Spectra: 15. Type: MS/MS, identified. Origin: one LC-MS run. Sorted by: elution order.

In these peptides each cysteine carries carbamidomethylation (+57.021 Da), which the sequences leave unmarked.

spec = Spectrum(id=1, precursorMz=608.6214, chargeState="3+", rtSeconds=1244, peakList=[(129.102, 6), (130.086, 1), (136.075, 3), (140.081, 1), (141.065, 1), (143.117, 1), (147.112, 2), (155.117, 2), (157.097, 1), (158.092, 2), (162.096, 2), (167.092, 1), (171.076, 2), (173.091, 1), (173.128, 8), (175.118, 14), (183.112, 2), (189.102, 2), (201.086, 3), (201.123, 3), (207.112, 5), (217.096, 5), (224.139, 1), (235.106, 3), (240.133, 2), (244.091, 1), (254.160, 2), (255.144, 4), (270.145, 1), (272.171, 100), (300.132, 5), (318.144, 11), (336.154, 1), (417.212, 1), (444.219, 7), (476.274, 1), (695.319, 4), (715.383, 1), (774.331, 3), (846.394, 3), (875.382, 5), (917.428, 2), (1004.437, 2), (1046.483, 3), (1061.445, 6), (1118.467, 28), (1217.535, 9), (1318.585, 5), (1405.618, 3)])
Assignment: FSTVGGETGSADTARDPR
Estimated confidence: probable, 90%
Chemical formula: C74H118N24O30 | Precursor mass error: -1.2 ppm | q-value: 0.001 | From protein: Catalase (PTTT1_LOCUS50403, A0A8J9X883)
Peak annotations:
int(VG-CO) 129.102
int(VG) 157.097
y1-NH3 158.092
int(TA) 173.091
int(TV-CO) 173.128
y1 175.118
int(TV-H2O) 183.112
int(TV) 201.123
a2 207.112
b2-H2O 217.096
b2 235.106
int(GGE) 244.091
y2-H2O 254.160
y2-NH3 255.144
y2 272.171
b3-H2O 318.144
b3 336.154
b4-H2O 417.212
int(DTAR) 444.219
y14(2+) 695.319
y6 715.383

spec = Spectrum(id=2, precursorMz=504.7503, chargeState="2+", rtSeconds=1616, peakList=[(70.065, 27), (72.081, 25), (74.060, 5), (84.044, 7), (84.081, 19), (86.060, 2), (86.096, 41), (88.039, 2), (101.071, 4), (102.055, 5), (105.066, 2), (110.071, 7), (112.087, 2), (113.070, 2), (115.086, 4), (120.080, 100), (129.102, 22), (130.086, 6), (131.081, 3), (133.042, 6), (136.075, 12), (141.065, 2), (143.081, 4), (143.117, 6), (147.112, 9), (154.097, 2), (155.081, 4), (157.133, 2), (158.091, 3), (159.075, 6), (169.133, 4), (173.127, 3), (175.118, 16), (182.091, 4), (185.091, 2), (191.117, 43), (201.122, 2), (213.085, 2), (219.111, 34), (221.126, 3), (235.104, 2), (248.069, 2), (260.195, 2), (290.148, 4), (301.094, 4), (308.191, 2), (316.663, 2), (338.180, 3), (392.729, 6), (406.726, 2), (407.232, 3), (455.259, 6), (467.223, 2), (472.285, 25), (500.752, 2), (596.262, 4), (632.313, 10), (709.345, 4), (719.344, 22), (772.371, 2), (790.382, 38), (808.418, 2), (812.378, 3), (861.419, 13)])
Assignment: FAASCPSLR
Estimated confidence: secure, 99%
Chemical formula: C43H69N13O13S | Precursor mass error: +0.2 ppm | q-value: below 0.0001 | From protein: Gamma-coat protein (PTTT1_LOCUS44945, A0A8J9T4H5)
Peak annotations:
P immonium 70.065
L/I immonium 86.096
R-NH3 immonium 112.087
int(AA-CO) 115.086
F immonium 120.080
int(AS-CO) 131.081
C(cam) immonium 133.042
int(AS-H2O) 141.065
int(AA) 143.081
y1-NH3 158.091
int(AS) 159.075
int(SL-CO) 173.127
y1 175.118
int(PS) 185.091
a2 191.117
int(SL) 201.122
b2 219.111
int(SC) 248.069
b3 290.148
y5(2+) 316.663
y4-NH3 455.259
y4 472.285
y5 632.313
y6 719.344
y7-H2O 772.371
y7 790.382
y8 861.419

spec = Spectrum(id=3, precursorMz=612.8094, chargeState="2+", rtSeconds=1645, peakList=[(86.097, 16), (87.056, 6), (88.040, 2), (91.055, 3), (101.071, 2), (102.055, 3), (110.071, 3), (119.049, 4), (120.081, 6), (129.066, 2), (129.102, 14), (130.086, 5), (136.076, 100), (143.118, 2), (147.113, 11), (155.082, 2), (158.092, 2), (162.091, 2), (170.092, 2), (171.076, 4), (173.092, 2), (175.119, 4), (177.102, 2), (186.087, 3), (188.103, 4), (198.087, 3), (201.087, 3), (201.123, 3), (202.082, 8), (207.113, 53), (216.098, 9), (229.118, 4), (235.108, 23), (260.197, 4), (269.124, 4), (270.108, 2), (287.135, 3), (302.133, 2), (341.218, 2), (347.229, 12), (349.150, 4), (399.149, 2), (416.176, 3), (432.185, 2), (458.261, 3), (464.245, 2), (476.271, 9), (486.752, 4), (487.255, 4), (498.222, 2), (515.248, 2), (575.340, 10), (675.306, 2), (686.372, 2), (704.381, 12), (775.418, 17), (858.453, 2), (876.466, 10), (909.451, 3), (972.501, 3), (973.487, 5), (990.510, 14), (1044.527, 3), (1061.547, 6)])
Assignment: YANTAEVESLK
Estimated confidence: secure, 99%
Chemical formula: C53H85N13O20 | Precursor mass error: +0.7 ppm | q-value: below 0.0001 | From protein: Chalcone isomerase domain-containing protein (PTTT1_LOCUS25054, A0A8J9TMZ6)
Peak annotations:
L/I immonium 86.097
N immonium 87.056
E immonium 102.055
y1-H2O 129.102
y1-NH3 130.086
Y immonium 136.076
y1 147.113
int(TA-H2O) 155.082
int(AN-CO) 158.092
int(TA) 173.092
int(AN) 186.087
int(NT-CO) 188.103
int(NT-H2O) 198.087
int(AE) 201.087
int(SL) 201.123
a2 207.113
int(NT) 216.098
int(EV) 229.118
b2 235.108
y2 260.197
int(ANT-H2O) 269.124
int(ANT) 287.135
int(TAE) 302.133
y3 347.229
b3 349.150
int(NTAE) 416.176
b4-H2O 432.185
y4-H2O 458.261
y4 476.271
y9-H2O(2+) 486.752
y9-H2O(2+) 13C 487.255
y5 575.340
y6-H2O 686.372
y6 704.381
y7 775.418
y8-H2O 858.453
y8 876.466
y9-H2O 972.501
y9-NH3 973.487
y9 990.510
y10-NH3 1044.527
y10 1061.547

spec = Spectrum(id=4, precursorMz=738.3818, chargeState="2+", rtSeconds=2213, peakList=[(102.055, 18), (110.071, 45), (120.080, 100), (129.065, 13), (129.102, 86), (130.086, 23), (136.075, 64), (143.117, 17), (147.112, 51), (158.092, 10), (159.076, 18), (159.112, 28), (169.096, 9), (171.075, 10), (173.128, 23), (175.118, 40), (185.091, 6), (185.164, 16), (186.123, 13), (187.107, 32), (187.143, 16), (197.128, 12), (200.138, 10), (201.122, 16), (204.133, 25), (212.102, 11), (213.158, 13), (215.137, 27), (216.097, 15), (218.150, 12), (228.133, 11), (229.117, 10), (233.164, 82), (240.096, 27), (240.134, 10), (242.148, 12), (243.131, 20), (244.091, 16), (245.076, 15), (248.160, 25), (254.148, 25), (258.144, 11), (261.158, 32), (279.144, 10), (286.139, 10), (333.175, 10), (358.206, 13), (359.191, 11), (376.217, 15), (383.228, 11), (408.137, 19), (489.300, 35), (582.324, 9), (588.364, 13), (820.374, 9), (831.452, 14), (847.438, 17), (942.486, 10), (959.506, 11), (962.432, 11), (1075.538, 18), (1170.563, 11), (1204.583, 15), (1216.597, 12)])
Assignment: ASIEDLSDAELKGK
Estimated confidence: probable, 90%
Chemical formula: C62H106N16O25 | Precursor mass error: -1.7 ppm | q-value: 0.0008 | From protein: Phosphoglycerate kinase (PGK1, Q9M7P7)
Peak annotations:
E immonium 102.055
y1-H2O 129.102
y1-NH3 130.086
y1 147.112
b2 159.076
y2-H2O 186.123
y2-NH3 187.107
y2 204.133
b3-H2O 254.148

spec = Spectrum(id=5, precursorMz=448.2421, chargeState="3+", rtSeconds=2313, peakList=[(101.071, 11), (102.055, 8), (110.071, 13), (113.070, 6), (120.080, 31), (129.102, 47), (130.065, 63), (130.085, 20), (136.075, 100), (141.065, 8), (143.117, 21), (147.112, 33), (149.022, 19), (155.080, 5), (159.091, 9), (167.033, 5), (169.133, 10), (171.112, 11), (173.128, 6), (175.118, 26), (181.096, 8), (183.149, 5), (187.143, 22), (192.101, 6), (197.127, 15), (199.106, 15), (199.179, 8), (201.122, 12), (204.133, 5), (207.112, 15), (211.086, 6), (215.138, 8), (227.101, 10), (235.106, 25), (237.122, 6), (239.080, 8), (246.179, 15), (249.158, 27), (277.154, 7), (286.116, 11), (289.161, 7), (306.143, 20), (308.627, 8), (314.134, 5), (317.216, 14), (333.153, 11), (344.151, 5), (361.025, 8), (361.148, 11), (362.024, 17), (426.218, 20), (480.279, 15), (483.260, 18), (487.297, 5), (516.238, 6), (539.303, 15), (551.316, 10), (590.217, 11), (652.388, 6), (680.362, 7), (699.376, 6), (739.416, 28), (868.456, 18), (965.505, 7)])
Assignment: IYTPESLLHNR
Estimated confidence: secure, 99%
Chemical formula: C60H95N17O18 | Precursor mass error: +0.3 ppm | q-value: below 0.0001 | From protein: Translation initiation factor beta propellor-like domain-containing protein (PHATRDRAFT_48306, B7G6P3)
Peak annotations:
E immonium 102.055
H immonium 110.071
Y immonium 136.075
y1 175.118
a2 249.158
b2 277.154
y2 289.161
int(PES) 314.134
y3 426.218
y8(2+) 483.260
y4 539.303
y5 652.388
y6 739.416
y7 868.456
y8 965.505

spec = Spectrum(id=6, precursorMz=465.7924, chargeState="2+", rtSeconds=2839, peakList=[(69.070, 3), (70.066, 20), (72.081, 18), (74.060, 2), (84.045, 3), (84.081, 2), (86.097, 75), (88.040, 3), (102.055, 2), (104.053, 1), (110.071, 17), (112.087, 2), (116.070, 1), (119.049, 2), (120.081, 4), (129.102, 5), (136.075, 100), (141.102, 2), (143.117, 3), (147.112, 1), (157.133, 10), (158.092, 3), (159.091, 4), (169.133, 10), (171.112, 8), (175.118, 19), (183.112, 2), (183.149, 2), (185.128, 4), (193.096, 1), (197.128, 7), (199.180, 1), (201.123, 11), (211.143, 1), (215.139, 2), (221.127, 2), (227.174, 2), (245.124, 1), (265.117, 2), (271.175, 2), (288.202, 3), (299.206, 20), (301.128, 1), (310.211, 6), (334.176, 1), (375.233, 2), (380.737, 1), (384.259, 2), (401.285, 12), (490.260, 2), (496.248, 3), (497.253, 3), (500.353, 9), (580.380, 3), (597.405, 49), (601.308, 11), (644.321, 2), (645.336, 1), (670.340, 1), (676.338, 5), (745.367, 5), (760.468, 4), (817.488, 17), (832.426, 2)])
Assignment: IGYPVLIR
Estimated confidence: secure, 99%
Chemical formula: C45H75N11O10 | Precursor mass error: +0.4 ppm | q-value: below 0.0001 | From protein: Carbamoyl-phosphate synthase (glutamine-hydrolyzing) (PTTT1_LOCUS19455, A0A8J9TBH4)
Peak annotations:
P immonium 70.066
V immonium 72.081
L/I immonium 86.097
R-NH3 immonium 112.087
Y immonium 136.075
a2 143.117
y1-NH3 158.092
int(PV-CO) 169.133
b2 171.112
y1 175.118
int(PV) 197.128
int(LI-CO) 199.180
int(LI) 227.174
y2-NH3 271.175
y2 288.202
y5(2+) 299.206
int(PVL) 310.211
b3 334.176
y6(2+) 380.737
y3-NH3 384.259
y3 401.285
y4 500.353
y5-NH3 580.380
y5 597.405
y6 760.468
y7 817.488

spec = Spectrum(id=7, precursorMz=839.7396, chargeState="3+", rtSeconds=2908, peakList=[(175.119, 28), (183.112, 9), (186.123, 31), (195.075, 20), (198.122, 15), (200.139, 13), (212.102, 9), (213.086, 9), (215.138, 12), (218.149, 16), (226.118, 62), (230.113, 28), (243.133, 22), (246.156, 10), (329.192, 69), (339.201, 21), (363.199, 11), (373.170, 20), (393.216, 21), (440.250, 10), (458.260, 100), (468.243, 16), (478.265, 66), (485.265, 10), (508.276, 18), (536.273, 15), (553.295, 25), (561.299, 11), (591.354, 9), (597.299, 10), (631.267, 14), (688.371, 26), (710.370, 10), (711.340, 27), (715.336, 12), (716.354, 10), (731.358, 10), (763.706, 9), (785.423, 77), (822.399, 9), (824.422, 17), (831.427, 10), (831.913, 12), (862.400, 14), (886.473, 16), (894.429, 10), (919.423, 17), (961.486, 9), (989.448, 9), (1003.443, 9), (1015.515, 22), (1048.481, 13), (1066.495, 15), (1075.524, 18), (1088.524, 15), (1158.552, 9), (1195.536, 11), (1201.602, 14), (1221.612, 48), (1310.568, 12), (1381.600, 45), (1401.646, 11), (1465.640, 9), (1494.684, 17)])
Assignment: TQPQLELEIENM[Oxidation]GGHLNAYTSR
Estimated confidence: probable, 90%
Chemical formula: C106H169N31O38S | Precursor mass error: +0.2 ppm | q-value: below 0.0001 | From protein: Mitochondrial processing peptidase (PTTT1_LOCUS9758, A0A8J9S0U3)
Peak annotations:
y1 175.119
b2-H2O 212.102
b2-NH3 213.086
b2 230.113
y3 363.199
y5 597.299
y6 711.340
y7 824.422
y8 961.486
y10 1075.524
y13-CH4SO 1401.646
y13 1465.640

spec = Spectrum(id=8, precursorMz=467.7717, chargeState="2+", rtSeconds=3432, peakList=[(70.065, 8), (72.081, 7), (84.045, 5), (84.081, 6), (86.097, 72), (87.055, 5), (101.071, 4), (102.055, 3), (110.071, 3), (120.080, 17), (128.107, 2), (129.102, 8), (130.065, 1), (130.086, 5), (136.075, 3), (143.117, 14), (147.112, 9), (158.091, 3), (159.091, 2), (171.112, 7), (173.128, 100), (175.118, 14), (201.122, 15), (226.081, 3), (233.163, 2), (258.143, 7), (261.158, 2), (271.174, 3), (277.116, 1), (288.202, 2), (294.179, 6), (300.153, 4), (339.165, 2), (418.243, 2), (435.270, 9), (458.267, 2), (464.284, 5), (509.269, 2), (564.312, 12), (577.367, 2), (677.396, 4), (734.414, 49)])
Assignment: SLGLEFLR
Estimated confidence: secure, 99%
Chemical formula: C43H71N11O12 | Precursor mass error: +0.5 ppm | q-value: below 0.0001 | From protein: Uncharacterized protein (PTTT1_LOCUS21176, A0A8J9S4J6)
Peak annotations:
E-H2O immonium 84.045
L/I immonium 86.097
E immonium 102.055
F immonium 120.080
int(LG-CO) 143.117
y1-NH3 158.091
int(LG) 171.112
a2 173.128
y1 175.118
b2 201.122
int(FL-CO) 233.163
b3 258.143
int(FL) 261.158
y2-NH3 271.174
int(EF) 277.116
y2 288.202
int(GLE) 300.153
y3-NH3 418.243
y3 435.270
y4 564.312
y5 677.396
y6 734.414

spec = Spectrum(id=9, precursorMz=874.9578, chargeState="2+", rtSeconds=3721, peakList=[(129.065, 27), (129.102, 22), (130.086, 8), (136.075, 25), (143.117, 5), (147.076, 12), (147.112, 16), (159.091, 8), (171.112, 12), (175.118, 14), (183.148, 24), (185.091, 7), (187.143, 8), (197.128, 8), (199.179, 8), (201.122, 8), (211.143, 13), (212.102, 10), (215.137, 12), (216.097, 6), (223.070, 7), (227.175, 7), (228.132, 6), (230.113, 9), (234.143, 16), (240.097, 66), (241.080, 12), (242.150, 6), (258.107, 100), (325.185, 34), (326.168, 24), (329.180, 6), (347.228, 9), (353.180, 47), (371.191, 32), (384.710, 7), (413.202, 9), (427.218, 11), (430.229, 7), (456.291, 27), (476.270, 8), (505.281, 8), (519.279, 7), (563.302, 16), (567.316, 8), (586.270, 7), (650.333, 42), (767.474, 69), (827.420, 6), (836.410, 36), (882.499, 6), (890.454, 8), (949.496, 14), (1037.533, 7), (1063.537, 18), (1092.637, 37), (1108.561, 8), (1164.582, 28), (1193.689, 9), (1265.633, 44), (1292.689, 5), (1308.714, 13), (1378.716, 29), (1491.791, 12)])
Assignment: EQILTTNLWSSELSK
Estimated confidence: secure, 99%
Chemical formula: C77H125N19O27 | Precursor mass error: +1.0 ppm | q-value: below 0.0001 | From protein: UDP-glucose 6-dehydrogenase (PTTT1_LOCUS43523, A0A8J9SGH1)
Peak annotations:
y1-H2O 129.102
y1-NH3 130.086
y1 147.112
W immonium 159.091
int(LT-CO) 187.143
int(LT-H2O) 197.128
int(IL-CO) 199.179
int(LS) 201.122
int(LT) 215.137
int(TN) 216.097
int(IL) 227.175
int(NL) 228.132
a2 230.113
y2 234.143
b2-H2O 240.097
b2-NH3 241.080
int(QI) 242.150
b2 258.107
int(TNL) 329.180
y3 347.228
b3-H2O 353.180
b3 371.191
int(LTTN) 430.229
y4 476.270
y5 563.302
b5-H2O 567.316
y6 650.333
y7 836.410
y8 949.496
y9 1063.537
y10 1164.582
y11 1265.633
y12 1378.716
y13 1491.791
Probably co-isolated: AASPIDTPLDPTIPLAR (2+), giving y1 175.118, y4 456.291, y7 767.474, y8 882.499, y10 1092.637, y11 1193.689, y12 1308.714

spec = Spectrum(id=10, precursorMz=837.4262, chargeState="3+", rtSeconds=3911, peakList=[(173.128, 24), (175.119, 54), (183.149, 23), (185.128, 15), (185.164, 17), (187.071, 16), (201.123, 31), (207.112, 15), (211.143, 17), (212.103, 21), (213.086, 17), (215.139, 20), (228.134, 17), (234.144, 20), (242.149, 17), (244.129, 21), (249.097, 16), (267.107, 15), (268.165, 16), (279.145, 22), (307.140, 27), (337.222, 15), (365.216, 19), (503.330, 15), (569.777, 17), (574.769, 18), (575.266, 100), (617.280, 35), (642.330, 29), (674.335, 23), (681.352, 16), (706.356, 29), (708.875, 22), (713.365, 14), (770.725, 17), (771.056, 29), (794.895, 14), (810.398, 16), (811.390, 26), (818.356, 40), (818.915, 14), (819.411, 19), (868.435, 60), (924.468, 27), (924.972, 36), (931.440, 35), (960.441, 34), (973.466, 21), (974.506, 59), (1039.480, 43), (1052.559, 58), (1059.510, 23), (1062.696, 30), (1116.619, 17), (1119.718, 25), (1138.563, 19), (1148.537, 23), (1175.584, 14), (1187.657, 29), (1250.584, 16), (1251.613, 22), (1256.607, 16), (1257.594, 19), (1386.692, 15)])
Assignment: LSPPGLPNPDGDVLVDLHVPDESK
Estimated confidence: probable, 90%
Chemical formula: C111H176N28O38 | Precursor mass error: -5.3 ppm | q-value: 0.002 | From protein: Uncharacterized protein (PHATRDRAFT_19901, B7FXQ3)
Peak annotations:
a2 173.128
b2 201.123
y2 234.144
int(PGL) 268.165
int(PPGL) 365.216
y5 575.266
y6 674.335
y22(3+) 770.725
y22(3+) 13C 771.056
y15-H2O(2+) 810.398
y7 811.390
y15(2+) 819.411
y8 924.468
y18(2+) 973.466
y10 1138.563

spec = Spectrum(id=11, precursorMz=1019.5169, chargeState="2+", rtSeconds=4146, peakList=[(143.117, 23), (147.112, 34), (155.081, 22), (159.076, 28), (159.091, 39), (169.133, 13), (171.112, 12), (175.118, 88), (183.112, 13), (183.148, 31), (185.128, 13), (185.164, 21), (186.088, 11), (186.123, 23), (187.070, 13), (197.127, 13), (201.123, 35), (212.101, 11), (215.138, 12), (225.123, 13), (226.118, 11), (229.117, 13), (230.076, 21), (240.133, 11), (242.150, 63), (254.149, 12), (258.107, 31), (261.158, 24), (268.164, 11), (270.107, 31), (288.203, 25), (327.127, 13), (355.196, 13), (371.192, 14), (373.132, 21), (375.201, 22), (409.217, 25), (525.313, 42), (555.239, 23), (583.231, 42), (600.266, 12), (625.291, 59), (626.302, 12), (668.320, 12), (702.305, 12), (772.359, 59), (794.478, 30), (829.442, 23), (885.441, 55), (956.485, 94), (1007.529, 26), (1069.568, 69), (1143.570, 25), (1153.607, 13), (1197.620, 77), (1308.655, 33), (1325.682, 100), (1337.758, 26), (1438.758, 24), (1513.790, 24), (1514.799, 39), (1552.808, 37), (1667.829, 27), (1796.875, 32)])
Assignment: IQEDNLQQLALFSEYAR
Estimated confidence: secure, 99%
Chemical formula: C90H140N24O30 | Precursor mass error: +1.2 ppm | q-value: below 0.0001 | From protein: GB1/RHD3-type G domain-containing protein (PTTT1_LOCUS41176, A0A8J9SD26)
Peak annotations:
y1 175.118
int(LA) 185.128
b2-NH3 225.123
int(DN) 230.076
b2 242.150
int(QE) 258.107
int(LF) 261.158
b3 371.192
int(QED) 373.132
y3 409.217
b5-NH3 583.231
b5 600.266
y5 625.291
y6 772.359
y7 885.441
y8 956.485
y9 1069.568
y10 1197.620
y11-NH3 1308.655
y11 1325.682
y12 1438.758
y13 1552.808
y14 1667.829
y15 1796.875

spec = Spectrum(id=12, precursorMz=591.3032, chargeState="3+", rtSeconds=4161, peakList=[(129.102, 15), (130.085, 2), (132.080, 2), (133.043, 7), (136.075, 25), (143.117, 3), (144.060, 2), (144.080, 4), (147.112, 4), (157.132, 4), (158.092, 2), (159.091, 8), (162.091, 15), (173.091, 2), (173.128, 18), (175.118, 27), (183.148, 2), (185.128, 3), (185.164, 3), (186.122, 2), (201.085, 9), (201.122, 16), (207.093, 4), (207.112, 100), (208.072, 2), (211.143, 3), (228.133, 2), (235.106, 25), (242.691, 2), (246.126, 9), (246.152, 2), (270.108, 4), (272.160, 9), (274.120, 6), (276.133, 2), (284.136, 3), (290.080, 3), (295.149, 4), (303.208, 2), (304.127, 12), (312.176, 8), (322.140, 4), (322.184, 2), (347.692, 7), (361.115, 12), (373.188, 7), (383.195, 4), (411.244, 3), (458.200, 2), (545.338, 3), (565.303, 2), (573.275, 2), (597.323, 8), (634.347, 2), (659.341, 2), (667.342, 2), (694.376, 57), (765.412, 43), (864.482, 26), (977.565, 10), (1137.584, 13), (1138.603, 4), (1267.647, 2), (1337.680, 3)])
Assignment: SFSLAECLVAPWVHR
Estimated confidence: secure, 99%
Chemical formula: C81H122N22O21S | Precursor mass error: +0.1 ppm | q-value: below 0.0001 | From protein: GST C-terminal domain-containing protein (PTTT1_LOCUS2830, A0A8J9SUZ3)
Peak annotations:
C(cam) immonium 133.043
int(LA-CO) 157.132
y1-NH3 158.092
W immonium 159.091
int(AE-CO) 173.091
int(SL-CO) 173.128
y1 175.118
int(LA) 185.128
int(AE) 201.085
int(SL) 201.122
a2 207.112
b2 235.106
int(CL-CO) 246.126
int(SLA) 272.160
int(CL) 274.120
int(PW) 284.136
int(EC) 290.080
y2-NH3 295.149
b3-H2O 304.127
y2 312.176
b3 322.140
y5(2+) 347.692
int(AEC) 361.115
int(CLV) 373.188
y3 411.244
y4 597.323
y5 694.376
y6 765.412
y7 864.482
y8 977.565
y9 1137.584
y11 1337.680

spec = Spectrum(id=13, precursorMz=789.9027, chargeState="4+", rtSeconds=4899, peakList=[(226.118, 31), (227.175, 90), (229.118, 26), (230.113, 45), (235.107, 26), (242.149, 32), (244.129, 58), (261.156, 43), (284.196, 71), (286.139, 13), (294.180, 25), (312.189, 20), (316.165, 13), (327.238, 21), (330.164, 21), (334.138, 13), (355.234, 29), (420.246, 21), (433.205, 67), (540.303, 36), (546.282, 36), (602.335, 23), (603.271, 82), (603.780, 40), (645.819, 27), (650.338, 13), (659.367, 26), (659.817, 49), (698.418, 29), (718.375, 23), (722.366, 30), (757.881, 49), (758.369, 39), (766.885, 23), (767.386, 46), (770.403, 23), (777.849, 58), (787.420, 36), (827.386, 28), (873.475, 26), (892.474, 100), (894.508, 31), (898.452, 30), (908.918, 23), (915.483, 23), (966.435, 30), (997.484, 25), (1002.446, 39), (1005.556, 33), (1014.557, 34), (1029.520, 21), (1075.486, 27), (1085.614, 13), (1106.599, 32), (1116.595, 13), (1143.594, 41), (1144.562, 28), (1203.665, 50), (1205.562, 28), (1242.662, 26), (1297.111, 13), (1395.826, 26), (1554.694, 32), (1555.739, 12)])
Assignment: LLGAPLLTDLFADYVGESHDLEHTESVSK
Estimated confidence: probable, 90%
Chemical formula: C141H218N34O48 | Precursor mass error: +4.9 ppm | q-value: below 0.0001 | From protein: Dynein intermediate chain (PTTT1_LOCUS25691, A0A8J9S7F1)
Peak annotations:
int(GAP) 226.118
b2 227.175
int(LGA) 242.149
b3 284.196
int(VGE) 286.139
a4 327.238
int(LTD) 330.164
int(FAD) 334.138
b4 355.234
y4 420.246
int(PLLTD) 540.303
y6 650.338
y14(2+) 777.849
y15(2+) 827.386
y16(2+) 908.918
y17(2+) 966.435
y9 1029.520
y19(2+) 1075.486
y10 1144.562
y14 1554.694

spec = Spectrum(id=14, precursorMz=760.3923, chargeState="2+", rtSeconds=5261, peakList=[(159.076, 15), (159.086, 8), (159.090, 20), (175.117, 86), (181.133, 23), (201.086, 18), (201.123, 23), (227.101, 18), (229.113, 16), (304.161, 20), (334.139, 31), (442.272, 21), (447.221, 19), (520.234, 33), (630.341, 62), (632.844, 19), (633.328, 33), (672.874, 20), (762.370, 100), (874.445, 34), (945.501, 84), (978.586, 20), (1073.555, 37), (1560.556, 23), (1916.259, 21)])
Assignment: EGFLQALMGMGLPR
Estimated confidence: probable, 90%
Chemical formula: C67H110N18O18S2 | Precursor mass error: +0.9 ppm | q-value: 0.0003 | From protein: NmrA-like domain-containing protein (PTTT1_LOCUS7629, A0A8J9S3J2)
Peak annotations:
a2 159.076
y1 175.117
b3 334.139
y4 442.272
b4 447.221
y6 630.341
y9 945.501
y10 1073.555

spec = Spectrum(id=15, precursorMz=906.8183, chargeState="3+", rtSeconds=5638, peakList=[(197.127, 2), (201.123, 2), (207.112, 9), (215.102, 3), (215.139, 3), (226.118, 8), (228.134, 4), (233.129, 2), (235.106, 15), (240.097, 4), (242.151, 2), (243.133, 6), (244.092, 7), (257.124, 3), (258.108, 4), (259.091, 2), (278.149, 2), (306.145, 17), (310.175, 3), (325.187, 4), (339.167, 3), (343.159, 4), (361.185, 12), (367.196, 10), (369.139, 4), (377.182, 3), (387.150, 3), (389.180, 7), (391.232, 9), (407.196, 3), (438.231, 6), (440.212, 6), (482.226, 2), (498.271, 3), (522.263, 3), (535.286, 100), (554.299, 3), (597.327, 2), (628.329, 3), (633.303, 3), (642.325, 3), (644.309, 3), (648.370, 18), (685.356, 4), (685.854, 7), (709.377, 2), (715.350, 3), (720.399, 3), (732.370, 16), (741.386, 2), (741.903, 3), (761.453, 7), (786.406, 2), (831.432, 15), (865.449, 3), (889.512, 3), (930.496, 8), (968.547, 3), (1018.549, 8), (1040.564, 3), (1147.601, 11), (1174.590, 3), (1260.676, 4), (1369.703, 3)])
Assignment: AYAAQQVVVDQLTALEEQLIPAGYK
Estimated confidence: secure, 99%
Chemical formula: C123H196N30O39 | Precursor mass error: +2.0 ppm | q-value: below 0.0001 | From protein: peptidylprolyl isomerase (PHATRDRAFT_11022, B7FU48)
Peak annotations:
int(LT-H2O) 197.127
a2 207.112
int(VD) 215.102
int(LT) 215.139
int(PAG) 226.118
int(QV) 228.134
b2 235.106
int(EQ-H2O) 240.097
int(QL) 242.151
int(LE) 243.133
int(DQ) 244.092
int(QQ) 257.124
int(EQ) 258.108
int(EE) 259.091
a3 278.149
b3 306.145
y2 310.175
int(VDQ) 343.159
y3 367.196
int(EEQ-H2O) 369.139
b4 377.182
int(EEQ) 387.150
int(PAGY) 389.180
y4 438.231
y5 535.286
b6 633.303
y6 648.370
b7-NH3 715.350
b7 732.370
y7 761.453
b8 831.432
y8 889.512
b9 930.496
y9 1018.549
y10 1147.601
y11 1260.676
b13-H2O 1369.703

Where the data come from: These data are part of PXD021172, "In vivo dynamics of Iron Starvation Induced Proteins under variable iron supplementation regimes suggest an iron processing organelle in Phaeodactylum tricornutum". Species: Phaeodactylum tricornutum. The study follows the in vivo localisation of fluorescently tagged iron starvation induced proteins in the diatom Phaeodactylum tricornutum under different iron sources and iron status. A global proteomic analysis compared iron-deficient cells with iron-deficient cells exposed to the siderophore-analogue gallium-desferrichrome (Ga(III)-DFCH) to identify cellular responses to siderophores. Experimental condition: material: cells. Enzyme used for proteolysis: trypsin. The peptides were measured on Q Exactive Plus.